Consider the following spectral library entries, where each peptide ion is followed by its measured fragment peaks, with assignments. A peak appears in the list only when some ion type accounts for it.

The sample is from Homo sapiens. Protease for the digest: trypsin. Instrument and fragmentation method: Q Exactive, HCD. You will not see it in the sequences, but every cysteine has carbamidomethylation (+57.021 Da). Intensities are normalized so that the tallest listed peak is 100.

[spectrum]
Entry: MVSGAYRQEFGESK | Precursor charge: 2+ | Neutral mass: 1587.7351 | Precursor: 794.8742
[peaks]
104.053=21% "imm(M)"
120.080=3% "imm(F)"
129.102=37% "y1-H2O"
130.086=15% "y1-NH3"
147.113=25% "y1"
187.071=4% "int GE"
203.121=100% "a2"
216.134=16% "y2-H2O"
231.116=31% "b2"
234.145=80% "y2"
318.147=6% "b3"
345.176=6% "y3-H2O"
363.185=7% "y3"
420.209=24% "y4"
567.277=22% "y5"
636.301=12% "y11^2+"
670.811=9% "y12-H2O^2+"
678.305=2% "b12^2+"
679.819=53% "y12^2+"
729.353=16% "y13^2+"
765.371=9% "b7"
785.863=25% "precursor-H2O^2+"
786.364=30% "precursor-NH3^2+"
893.426=6% "b8"
980.476=9% "y8"
994.477=9% "a9"
1022.469=42% "b9"
1141.540=6% "a10"
1143.538=13% "y9"
1169.535=22% "b10"
1198.557=3% "a11"
1214.570=6% "y10"
1226.560=20% "b11"
1254.568=3% "y11-NH3"
1271.597=17% "y11"
1327.606=19% "a12"
1340.624=10% "y12-H2O"
1341.609=14% "y12-NH3"
1355.603=84% "b12"
1358.633=92% "y12"
1414.635=7% "a13"
1442.630=19% "b13"
1457.686=6% "y13"
Match confidence: high, 99%

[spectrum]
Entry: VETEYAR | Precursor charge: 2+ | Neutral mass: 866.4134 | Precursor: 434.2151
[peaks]
102.055=20% "imm(E)"
136.076=15% "imm(Y)"
175.119=22% "y1"
201.123=55% "a2"
229.118=19% "b2"
229.129=4% "y2-NH3"
246.156=5% "y2"
392.192=6% "y3-NH3"
409.219=26% "y3"
520.250=3% "y4-H2O"
538.260=12% "y4"
639.308=100% "y5"
750.340=19% "y6-H2O"
768.350=35% "y6"
Match confidence: high, 99%

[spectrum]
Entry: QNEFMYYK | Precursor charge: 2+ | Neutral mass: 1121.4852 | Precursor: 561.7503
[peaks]
101.071=20% "a1"
102.055=24% "imm(E)"
104.053=10% "imm(M)"
120.081=36% "imm(F)"
129.102=58% "y1-H2O"
130.086=49% "y1-NH3"
136.076=100% "imm(Y)"
147.113=82% "y1"
225.098=19% "b2-H2O"
226.082=38% "b2-NH3"
243.109=8% "b2"
244.092=5% "int NE"
251.121=4% "int FM-CO"
267.116=13% "int MY-CO"
277.118=9% "int EF"
279.116=12% "int FM"
292.165=14% "y2-H2O"
295.111=17% "int MY"
310.176=92% "y2"
354.140=11% "b3-H2O"
355.124=43% "b3-NH3"
372.151=5% "b3"
390.147=7% "int EFM-H2O"
391.161=10% "int NEF"
408.158=8% "int EFM"
442.179=11% "int FMY"
473.240=70% "y3"
501.208=25% "b4-H2O"
502.191=25% "b4-NH3"
522.199=5% "int NEFM"
552.744=36% "precursor-H2O^2+"
604.281=61% "y4"
632.249=48% "b5-H2O"
751.347=40% "y5"
795.312=35% "b6-H2O"
862.381=9% "y6-H2O"
880.389=24% "y6"
958.375=6% "b7-H2O"
994.432=13% "y7"
Match confidence: high, 99%

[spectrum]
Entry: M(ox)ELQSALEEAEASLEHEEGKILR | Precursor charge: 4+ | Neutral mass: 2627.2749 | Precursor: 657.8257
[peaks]
102.055=59% "imm(E)"
110.071=9% "imm(H)"
173.092=12% "int EA-CO"
175.119=17% "y1"
183.076=7% "int EA-H2O"
201.087=24% "int EA"
215.139=9% "int EL-CO"
241.082=13% "int EE-H2O"
242.150=9% "int LQ"
243.134=22% "int EL"
259.074=6% "b2-H2O"
259.092=24% "int EE"
267.109=6% "int EH"
277.085=22% "b2"
288.203=8% "y2"
312.119=14% "int EEA-H2O"
330.129=7% "int EEA"
372.179=6% "int LEE"
390.169=32% "b3"
401.287=10% "y3"
491.277=35% "y8^2+"
518.228=21% "b4"
546.793=10% "y9-H2O^2+"
555.798=18% "y9^2+"
586.403=22% "y5"
587.249=15% "b5-H2O"
605.259=16% "b5"
612.340=22% "y10^2+"
655.856=70% "y11^2+"
676.296=44% "b6"
682.370=9% "y12-H2O^2+"
691.374=100% "y12^2+"
715.445=26% "y6"
725.382=6% "b7-CH4SO"
746.890=33% "y13-H2O^2+"
755.895=74% "y13^2+"
771.371=7% "b7-H2O"
789.379=27% "b7"
791.414=93% "y14^2+"
844.487=38% "y7"
846.929=28% "y15-H2O^2+"
855.935=64% "y15^2+"
911.450=22% "y16-H2O^2+"
918.422=17% "b8"
920.456=47% "y16^2+"
976.998=12% "y17^2+"
981.547=55% "y8"
1047.457=6% "b9"
1056.034=6% "y19^2+"
1110.590=33% "y9"
1223.675=10% "y10"
1310.709=13% "y11"
1381.742=7% "y12"
Match confidence: high, 99%

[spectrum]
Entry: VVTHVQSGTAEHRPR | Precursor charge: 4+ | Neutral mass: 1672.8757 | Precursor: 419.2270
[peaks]
110.071=33% "imm(H)"
112.087=5% "imm(R-NH3)"
171.149=39% "a2"
175.119=20% "y1"
199.144=10% "b2"
209.140=11% "int HV-CO"
211.119=5% "int TH-CO"
221.103=5% "int TH-H2O"
237.135=8% "int HV"
239.114=42% "int TH"
272.172=13% "y2"
274.656=4% "y4-NH3^2+"
283.170=26% "y4^2+"
320.171=7% "int VTH-H2O"
338.182=24% "int VTH"
437.250=5% "b4"
458.904=43% "y12^3+"
462.244=10% "y8^2+"
492.587=20% "y13^3+"
505.760=29% "y9^2+"
525.607=6% "y14^3+"
548.304=5% "y4-NH3"
560.785=8% "y10-H2O^2+"
561.279=18% "y10-NH3^2+"
565.329=5% "y4"
569.789=69% "y10^2+"
610.317=8% "y11-H2O^2+"
610.811=9% "y11-NH3^2+"
619.323=100% "y11^2+"
679.344=4% "y12-NH3^2+"
687.851=11% "y12^2+"
1010.508=4% "y9"
Match confidence: high, 99%

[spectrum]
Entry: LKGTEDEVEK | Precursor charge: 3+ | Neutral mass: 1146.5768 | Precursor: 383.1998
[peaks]
102.055=46% "imm(E)"
129.102=100% "y1-H2O"
130.086=30% "y1-NH3"
131.081=7% "int GT-CO"
141.066=4% "int GT-H2O"
147.113=44% "y1"
159.076=7% "int GT"
186.123=3% "int KG"
201.123=11% "int EV-CO"
211.107=3% "int EV-H2O"
217.082=10% "int ED-CO"
227.066=4% "int ED-H2O"
229.118=9% "int EV"
242.186=9% "b2"
245.077=17% "int ED"
258.145=46% "y2-H2O"
276.155=31% "y2"
344.145=3% "int DEV"
375.223=28% "y3"
400.255=5% "b4"
403.145=3% "int GTED"
416.213=6% "int KGTE"
486.255=22% "y4-H2O"
504.265=15% "y4"
508.748=6% "y9-H2O^2+"
529.297=4% "b5"
619.292=19% "y5"
626.314=4% "b6-H2O"
644.323=10% "b6"
730.324=5% "y6-H2O"
748.335=3% "y6"
906.404=7% "y8"
Match confidence: high, 99%